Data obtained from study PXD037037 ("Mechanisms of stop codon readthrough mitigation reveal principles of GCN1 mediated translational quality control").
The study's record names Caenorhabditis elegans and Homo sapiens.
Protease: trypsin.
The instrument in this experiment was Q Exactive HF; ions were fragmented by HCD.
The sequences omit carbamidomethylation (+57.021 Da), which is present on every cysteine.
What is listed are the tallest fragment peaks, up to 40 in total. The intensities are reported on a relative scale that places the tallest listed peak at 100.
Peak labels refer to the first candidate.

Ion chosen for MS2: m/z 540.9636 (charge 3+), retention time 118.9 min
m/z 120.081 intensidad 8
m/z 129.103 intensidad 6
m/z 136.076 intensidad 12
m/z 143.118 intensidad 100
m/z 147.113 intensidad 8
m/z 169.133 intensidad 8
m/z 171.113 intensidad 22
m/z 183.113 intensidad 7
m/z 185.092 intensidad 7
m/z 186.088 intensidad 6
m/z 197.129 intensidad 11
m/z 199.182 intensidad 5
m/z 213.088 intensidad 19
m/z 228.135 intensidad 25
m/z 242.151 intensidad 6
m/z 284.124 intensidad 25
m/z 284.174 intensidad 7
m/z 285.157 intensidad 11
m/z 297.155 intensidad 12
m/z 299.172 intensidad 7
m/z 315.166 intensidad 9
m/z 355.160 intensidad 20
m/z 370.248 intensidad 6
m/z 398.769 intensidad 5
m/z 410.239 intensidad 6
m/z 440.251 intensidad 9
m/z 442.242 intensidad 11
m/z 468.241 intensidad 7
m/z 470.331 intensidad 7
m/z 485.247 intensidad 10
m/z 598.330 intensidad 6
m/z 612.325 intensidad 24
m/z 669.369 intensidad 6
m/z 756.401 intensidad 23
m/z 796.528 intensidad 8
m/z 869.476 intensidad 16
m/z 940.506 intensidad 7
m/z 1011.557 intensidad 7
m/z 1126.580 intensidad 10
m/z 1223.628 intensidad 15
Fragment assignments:
129.10: y1-H2O
143.12: a2
147.11: y1
169.13: VP-CO internal
171.11: b2
185.09: PD-CO internal
197.13: VP internal
213.09: PD internal
228.14: b3
242.15: IGA internal
284.12: PDA internal
284.17: y2
297.16: LSN-H2O internal
299.17: b4
315.17: LSN internal
355.16: PDAA internal
485.25: y4
598.33: y5
612.33: y12^2+
669.37: y6
756.40: y7
869.48: y8
1011.56: y10
1126.58: y11
1223.63: y12
Peptide call: GIGAVPDAALSALSNHK, confident
Elemental formula: C70H117N21O23 | Monoisotopic mass: 1619.8631 Da | Precursor mass error: +3.6 ppm | Matched intensity: 78% | Cleavages seen: 13 of 16 | Taxon: Caenorhabditis elegans | Observed mass: 1619.869 Da | Peptide ends: one end was not made by the enzyme